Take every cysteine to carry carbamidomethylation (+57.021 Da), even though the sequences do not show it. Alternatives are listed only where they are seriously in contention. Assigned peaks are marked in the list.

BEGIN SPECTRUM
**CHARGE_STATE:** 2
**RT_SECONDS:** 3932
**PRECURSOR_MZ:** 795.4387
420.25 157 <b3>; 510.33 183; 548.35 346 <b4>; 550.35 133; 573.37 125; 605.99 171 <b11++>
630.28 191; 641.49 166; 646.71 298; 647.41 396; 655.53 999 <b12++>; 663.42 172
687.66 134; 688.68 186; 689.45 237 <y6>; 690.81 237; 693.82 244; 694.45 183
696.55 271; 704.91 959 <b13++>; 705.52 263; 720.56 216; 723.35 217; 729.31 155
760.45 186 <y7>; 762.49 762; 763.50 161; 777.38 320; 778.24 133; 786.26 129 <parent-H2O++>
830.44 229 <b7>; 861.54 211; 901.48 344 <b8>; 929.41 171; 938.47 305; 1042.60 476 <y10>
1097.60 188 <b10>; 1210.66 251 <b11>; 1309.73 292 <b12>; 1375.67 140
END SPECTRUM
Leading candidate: YQQKPGQAPVLVVY
Confidence: 0.99
Could also be: n/a
Mods: none
Chemical formula: C75H116N18O20
Error: +1.0 ppm
Matched intensity: 45%
Bonds covered: 8 of 13
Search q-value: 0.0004
Source protein: Immunoglobulin lambda variable 3-21 (IGLV3-21, P80748)
Residues: 54-67
Stretches of unproven order: Y1-Q3, P5-Q7, P9-V10

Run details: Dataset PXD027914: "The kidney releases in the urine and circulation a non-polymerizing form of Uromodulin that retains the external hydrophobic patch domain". Sample organism: Homo sapiens. The sample: method: Orbitrap Fusion Lumos, chymotrypsin digest, CID. Peptides were produced with chymotrypsin as the protease. MS2 fragmentation method: CID. Expect fragment mass errors of up to 0.5 m/z.